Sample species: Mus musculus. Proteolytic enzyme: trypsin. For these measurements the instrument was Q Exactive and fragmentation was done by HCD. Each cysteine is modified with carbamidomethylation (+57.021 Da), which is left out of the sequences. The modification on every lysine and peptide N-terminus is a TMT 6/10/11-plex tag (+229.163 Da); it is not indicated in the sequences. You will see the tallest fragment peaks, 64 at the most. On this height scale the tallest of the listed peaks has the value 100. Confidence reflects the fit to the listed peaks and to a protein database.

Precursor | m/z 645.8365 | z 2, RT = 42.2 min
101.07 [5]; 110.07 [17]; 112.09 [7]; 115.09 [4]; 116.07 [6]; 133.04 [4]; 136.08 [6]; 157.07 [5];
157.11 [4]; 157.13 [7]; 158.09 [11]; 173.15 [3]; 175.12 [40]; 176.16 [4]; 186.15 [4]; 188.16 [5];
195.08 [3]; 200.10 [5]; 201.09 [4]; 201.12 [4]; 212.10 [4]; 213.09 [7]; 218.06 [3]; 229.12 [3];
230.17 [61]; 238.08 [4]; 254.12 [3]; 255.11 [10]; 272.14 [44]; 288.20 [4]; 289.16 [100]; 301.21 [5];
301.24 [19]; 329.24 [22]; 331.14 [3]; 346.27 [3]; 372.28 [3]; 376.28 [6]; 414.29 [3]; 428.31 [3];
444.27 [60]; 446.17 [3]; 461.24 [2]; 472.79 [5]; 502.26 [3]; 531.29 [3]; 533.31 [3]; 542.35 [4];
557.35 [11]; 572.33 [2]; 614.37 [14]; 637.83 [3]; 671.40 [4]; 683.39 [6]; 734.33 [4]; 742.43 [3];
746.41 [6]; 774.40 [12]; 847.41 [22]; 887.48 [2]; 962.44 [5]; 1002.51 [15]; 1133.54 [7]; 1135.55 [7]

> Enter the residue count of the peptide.
It has 9 residues.

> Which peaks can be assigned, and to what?
175.12 = y1; 289.16 = y2; 734.33 = y6; 847.41 = y7; 962.44 = y8; 329.24 = b1; 444.27 = b2; 557.35 = b3; 614.37 = b4; 774.40 = b5; 887.48 = b6; 1002.51 = b7; 157.11 = y1-H2O; 158.09 = y1-NH3; 272.14 = y2-NH3; 301.24 = a1; 746.41 = a5; 201.12 = int. DI-CO; 218.06 = int. GC; 229.12 = int. DI; 331.14 = int. IGC; 446.17 = int. DIGC; 112.09 = immonium R-NH3; 133.04 = immonium C(cam); 230.17 = cleaved tag

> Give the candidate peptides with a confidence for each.
VDIGCLDNR (confident, 99%)